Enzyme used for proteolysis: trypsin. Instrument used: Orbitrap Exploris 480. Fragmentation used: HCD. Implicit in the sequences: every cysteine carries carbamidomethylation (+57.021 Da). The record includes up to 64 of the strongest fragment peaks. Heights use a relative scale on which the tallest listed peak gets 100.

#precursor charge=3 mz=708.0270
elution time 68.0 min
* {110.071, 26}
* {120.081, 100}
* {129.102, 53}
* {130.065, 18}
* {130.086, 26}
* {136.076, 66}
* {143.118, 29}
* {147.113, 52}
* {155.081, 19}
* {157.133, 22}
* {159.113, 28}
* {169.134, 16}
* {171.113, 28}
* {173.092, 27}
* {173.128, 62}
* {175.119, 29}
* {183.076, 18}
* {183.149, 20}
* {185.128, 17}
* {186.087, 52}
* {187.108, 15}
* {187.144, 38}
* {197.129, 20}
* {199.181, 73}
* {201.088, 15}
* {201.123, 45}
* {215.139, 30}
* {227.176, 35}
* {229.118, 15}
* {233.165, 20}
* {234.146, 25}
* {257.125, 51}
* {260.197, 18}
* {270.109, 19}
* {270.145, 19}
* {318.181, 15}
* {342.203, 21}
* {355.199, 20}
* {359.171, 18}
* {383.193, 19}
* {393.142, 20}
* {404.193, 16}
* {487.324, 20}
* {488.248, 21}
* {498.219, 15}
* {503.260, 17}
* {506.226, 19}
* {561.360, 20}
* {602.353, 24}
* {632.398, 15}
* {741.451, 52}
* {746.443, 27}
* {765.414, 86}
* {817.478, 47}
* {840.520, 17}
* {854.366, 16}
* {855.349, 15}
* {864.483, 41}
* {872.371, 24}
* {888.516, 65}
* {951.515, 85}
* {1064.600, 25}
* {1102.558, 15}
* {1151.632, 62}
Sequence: EASLDQNNVSLSVYDNLIK (confidence 99%)
Mods: none; Calculated monoisotopic mass: 2121.0590 Da; Error: +0.1 ppm; Share of listed intensity explained: 40%; Cleavages seen: 12 of 18; Order not fixed by the main ion series: E1-A2, S3-N8
Labelled peaks: 147.11 y1 +K, 260.20 y2 +I, 187.14 y3++ +L, 487.32 y4 +N, 602.35 y5 +D, 765.41 y6 +Y, 864.48 y7 +V, 951.52 y8 +S, 1064.60 y9 +L, 1151.63 y10 +S, 201.09 b2 +EA, 872.37 b8, 129.10 y1-H2O, 130.09 y1-NH3, 183.08 b2-H2O, 270.11 b3-H2O, 383.19 b4-H2O, 498.22 b5-H2O, 854.37 b8-H2O, 855.35 b8-NH3, 173.09 a2, 393.14 internal YDN, 506.23 internal YDNL, 136.08 immonium Y